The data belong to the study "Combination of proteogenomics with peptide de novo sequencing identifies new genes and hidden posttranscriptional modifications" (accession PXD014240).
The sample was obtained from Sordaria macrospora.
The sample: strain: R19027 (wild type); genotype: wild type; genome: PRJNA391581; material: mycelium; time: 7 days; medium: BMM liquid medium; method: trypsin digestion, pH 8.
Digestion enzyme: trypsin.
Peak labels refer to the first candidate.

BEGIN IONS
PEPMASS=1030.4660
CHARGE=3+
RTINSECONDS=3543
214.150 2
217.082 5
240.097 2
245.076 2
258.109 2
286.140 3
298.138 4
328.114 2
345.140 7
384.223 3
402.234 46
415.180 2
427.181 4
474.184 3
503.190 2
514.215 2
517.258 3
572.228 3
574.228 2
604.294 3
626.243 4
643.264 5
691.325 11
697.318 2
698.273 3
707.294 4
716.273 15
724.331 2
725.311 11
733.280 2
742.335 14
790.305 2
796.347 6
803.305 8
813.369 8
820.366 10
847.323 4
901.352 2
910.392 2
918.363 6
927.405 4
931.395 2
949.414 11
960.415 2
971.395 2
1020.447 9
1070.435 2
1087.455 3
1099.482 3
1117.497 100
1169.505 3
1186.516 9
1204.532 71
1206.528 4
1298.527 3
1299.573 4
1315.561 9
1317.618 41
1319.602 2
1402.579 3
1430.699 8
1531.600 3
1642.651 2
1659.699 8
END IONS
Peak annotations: 402.234 -> y_4+ | 517.258 -> y_5+ +D | 604.294 -> y_6+ +S | 691.325 -> y_7+ +S | 820.366 -> y_8+ +E | 949.414 -> y_9+ +E | 1020.447 -> y_10+ +A | 1117.497 -> y_11+ +P | 1204.532 -> y_12+ +S | 1317.618 -> y_13+ +L | 1430.699 -> y_14+ +I | 286.140 -> b_3+ +GID | 415.180 -> b_4+ +E | 643.264 -> b_7+ +GGN | 742.335 -> b_8+ +V | 813.369 -> b_9+ +A | 927.405 -> b_10+ +N | 1087.455 -> b_11+ +C(+57.02) | 1186.516 -> b_12+ +V | 1315.561 -> b_13+ +E | 1402.579 -> b_14+ +S | 1659.699 -> b_16+ +EQ | 384.223 -> y_4-H2O+ | 931.395 -> y_9-H2O+ | 1099.482 -> y_11-H2O+ | 626.243 -> b_7-NH3+ | 724.331 -> b_8-H2O+ | 725.311 -> b_8-NH3+ | 796.347 -> b_9-NH3+ | 910.392 -> b_10-NH3+ | 1070.435 -> b_11-NH3+ | 1298.527 -> b_13-NH3+ | 1642.651 -> b_16-NH3+ | 217.082 -> ES internal | 240.097 -> EQ-H2O internal | 245.076 -> DE internal | 258.109 -> EQ internal | 298.138 -> PAE internal | 345.140 -> SEQ internal | 427.181 -> PAEE internal | 474.184 -> ESEQ internal | 503.190 -> NC(+57.02)VE internal | 514.215 -> PAEES internal
Top candidate: GIDEGGNVANC(+57.02)VESEQILSPAEESSDPSAK
Estimated probability: 0.99
Calculated monoisotopic mass: 3088.3779 Da
Matched intensity: 85%
Cleavages seen: 21 of 29
Measured neutral mass: 3088.376 Da
Stretches of unproven order: G1-D3, G5-N7, E15-Q16, P27-K30